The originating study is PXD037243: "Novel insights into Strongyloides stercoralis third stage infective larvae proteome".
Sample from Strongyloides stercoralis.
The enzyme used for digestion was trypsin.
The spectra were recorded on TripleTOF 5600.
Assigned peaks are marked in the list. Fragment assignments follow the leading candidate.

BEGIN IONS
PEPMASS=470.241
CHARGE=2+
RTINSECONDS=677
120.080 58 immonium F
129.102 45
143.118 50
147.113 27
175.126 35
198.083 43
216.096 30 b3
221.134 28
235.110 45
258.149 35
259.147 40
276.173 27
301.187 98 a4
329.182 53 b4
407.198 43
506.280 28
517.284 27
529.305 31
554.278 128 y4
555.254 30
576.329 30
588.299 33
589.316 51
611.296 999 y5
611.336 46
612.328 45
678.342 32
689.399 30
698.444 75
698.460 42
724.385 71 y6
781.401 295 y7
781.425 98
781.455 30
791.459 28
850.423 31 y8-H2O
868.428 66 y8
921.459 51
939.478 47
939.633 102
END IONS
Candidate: ASGIGFMTR 0.99
Molecular formula: C40H66N12O12S | Protein match: Lipocln_cytosolic_FA-bd_dom domain-containing protein (A0A0K0DXV1)